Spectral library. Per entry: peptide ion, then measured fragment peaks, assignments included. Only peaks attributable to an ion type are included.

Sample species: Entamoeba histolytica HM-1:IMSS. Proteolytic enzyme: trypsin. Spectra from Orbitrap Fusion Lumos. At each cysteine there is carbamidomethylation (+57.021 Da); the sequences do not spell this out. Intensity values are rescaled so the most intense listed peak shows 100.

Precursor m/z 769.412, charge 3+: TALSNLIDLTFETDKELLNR
173.092 100% b2
173.128 7% internal LS-CO
175.119 10% y1
183.113 4% internal LS-H2O
200.139 14% internal NL-CO
201.123 17% internal LS
202.082 26% internal SN
228.135 12% internal NL
229.118 9% internal ID
249.124 6% internal TF
286.176 17% b3
289.162 10% y2
297.156 9% internal LSN-H2O
312.155 5% internal DLT-H2O
315.166 41% internal LSN
330.166 7% internal DLT
341.219 5% internal NLI
342.202 10% internal LID
355.198 8% b4-H2O
373.208 6% b4
402.245 9% y3
428.250 14% internal LSNL
456.246 5% internal NLID
469.241 4% b5-H2O
470.223 8% b5-NH3
515.329 18% y4
600.334 5% b6
632.830 12% y10++
644.373 14% y5
683.354 22% y11++
731.389 5% y12-NH3++
739.895 21% y12++
772.466 25% y6
788.404 7% y13-H2O++
797.409 46% y13++
844.949 5% y14-H2O++
853.950 59% y14++
887.493 16% y7
910.494 19% y15++
959.006 5% y16-NH3++
967.516 9% y16++
968.017 14% y16++ isotope
988.541 34% y8
1002.522 11% y17-NH3++
1011.031 34% y17++
1059.064 5% y18-NH3++
1067.570 11% y18++
1068.074 16% y18++ isotope
1117.582 38% y9
1264.652 45% y10
1348.682 4% y11-NH3
1365.699 50% y11
1478.783 17% y12
1576.788 4% y13-NH3
1593.810 39% y13
1706.891 10% y14
Reliability: 99%

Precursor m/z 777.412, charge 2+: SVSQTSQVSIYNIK
159.113 100% a2
187.108 56% b2
198.087 10% internal SQ-H2O
216.098 52% internal SQ
260.197 13% y2
274.140 11% b3
278.113 10% internal YN
299.135 15% internal SQT-H2O
317.146 21% internal SQT
357.213 9% y3-NH3
374.240 26% y3
384.188 11% b4-H2O
485.235 11% b5-H2O
503.246 9% b5
537.303 46% y4
631.839 8% y11-H2O++
650.387 16% y5
675.354 8% y12-H2O++
737.419 69% y6
836.488 43% y7
947.527 10% y8-NH3
964.549 19% y8
1051.584 52% y9
1152.625 64% y10
1367.714 21% y12
Reliability: 99%

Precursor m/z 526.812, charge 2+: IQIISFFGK
120.081 53% imm(F)
129.102 28% y1-H2O
130.086 11% y1-NH3
147.112 20% y1
173.128 8% internal IS-CO
186.124 6% y2-H2O
187.108 6% y2-NH3
199.181 23% internal II-CO
201.124 10% internal IS
204.134 30% y2
214.155 16% a2
225.123 35% b2-NH3
227.176 13% internal II
235.108 9% internal SF
242.150 100% b2
314.206 9% internal IIS
338.206 6% b3-NH3
351.203 56% y3
355.235 10% b3
382.176 6% internal SFF
461.264 26% y8-H2O++
495.260 6% internal ISFF
498.271 26% y4
585.302 63% y5
698.388 56% y6
811.470 88% y7
922.496 21% y8-NH3
939.526 11% y8
Reliability: 99%